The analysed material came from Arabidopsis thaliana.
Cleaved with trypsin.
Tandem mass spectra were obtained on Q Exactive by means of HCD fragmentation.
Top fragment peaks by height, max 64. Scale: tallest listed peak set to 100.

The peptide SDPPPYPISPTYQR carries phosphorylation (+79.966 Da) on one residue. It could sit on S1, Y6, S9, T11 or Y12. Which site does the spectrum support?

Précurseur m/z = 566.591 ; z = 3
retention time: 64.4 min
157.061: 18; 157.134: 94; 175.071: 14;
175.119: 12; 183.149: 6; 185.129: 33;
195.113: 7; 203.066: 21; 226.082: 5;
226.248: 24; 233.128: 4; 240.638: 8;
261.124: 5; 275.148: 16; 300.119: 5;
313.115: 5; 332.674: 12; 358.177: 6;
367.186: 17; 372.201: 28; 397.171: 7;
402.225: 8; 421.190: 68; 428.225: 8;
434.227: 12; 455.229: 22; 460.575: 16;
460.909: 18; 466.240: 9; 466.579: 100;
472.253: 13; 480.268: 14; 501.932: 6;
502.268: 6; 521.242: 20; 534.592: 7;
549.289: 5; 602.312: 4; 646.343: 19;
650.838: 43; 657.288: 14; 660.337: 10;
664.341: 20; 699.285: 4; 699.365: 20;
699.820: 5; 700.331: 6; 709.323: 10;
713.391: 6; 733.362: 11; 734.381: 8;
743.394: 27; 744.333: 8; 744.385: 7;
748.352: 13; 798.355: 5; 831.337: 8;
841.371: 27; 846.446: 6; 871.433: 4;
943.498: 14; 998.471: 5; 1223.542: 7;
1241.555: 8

The ions y5++ at 332.674 and y5 at 664.341 fit S9 and not T11. y8++ at 521.242, b6 at 657.288 and y6 at 831.337 can be matched with the modification on S9, but not with it on Y6. y5++ at 332.674, y3 at 466.240 and y5 at 664.341: consistent with S9, not with Y12. The answer is S9, corresponding to SDPPPYPIS[+79.9663]PTYQR.

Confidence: 99%
Fragment matches: a2 175.071, y1 175.119, b2 203.066, b3 300.119, y5++ 332.674, int. PPY 358.177, y6-H3PO4++ 367.186, b4 397.171, int. PPPY 455.229, y3 466.240, y8-H3PO4++ 472.253, y8++ 521.242, y10-H3PO4++ 602.312, y11-H3PO4++ 650.838, b6 657.288, y5 664.341, y12-H3PO4++ 699.365, y11++ 699.820, y6-H3PO4 733.362, y12++ 748.352, y6 831.337, y7-H3PO4 846.446, y8-H3PO4 943.498